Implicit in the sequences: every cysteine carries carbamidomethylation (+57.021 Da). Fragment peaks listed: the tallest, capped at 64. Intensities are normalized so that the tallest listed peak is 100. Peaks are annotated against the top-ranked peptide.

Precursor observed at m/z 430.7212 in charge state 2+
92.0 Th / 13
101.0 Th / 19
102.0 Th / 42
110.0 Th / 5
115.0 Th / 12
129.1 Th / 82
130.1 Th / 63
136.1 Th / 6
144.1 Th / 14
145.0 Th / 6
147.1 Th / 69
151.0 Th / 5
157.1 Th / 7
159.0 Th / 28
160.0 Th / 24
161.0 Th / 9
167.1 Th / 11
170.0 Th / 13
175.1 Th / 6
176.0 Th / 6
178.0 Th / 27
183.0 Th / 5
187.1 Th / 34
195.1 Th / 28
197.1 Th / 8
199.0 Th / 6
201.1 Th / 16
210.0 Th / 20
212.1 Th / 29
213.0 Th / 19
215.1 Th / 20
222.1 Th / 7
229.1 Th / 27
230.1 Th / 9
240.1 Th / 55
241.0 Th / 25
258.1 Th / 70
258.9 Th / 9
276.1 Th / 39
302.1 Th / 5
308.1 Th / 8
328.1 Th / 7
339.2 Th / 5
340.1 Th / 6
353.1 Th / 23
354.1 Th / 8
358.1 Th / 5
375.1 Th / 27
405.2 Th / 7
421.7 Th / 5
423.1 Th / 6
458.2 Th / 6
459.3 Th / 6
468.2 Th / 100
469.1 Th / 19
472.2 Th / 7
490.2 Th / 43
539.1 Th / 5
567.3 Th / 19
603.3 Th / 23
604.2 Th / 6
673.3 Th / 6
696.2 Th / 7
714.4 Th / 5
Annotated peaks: [(101.0, "a1"), (129.1, "y1-H2O"), (147.1, "y1"), (240.1, "b2-H2O"), (258.1, "b2"), (276.1, "y2"), (353.1, "b3-H2O"), (375.1, "y3"), (421.7, "prec-H2O 2+"), (458.2, "a4"), (468.2, "b4-H2O"), (472.2, "y4-H2O"), (490.2, "y4"), (567.3, "b5-H2O"), (603.3, "y5"), (604.2, "y5 isotope"), (696.2, "b6-H2O")]
Candidate: QELDVEK
Probability: 0.99
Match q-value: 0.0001 | Observed mass: 859.428 Da | Order not fixed by the main ion series: Q1-E2

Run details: Peptides were produced with trypsin as the protease. The experiment used HCD for fragmentation. Fragment tolerance: 0.5 m/z.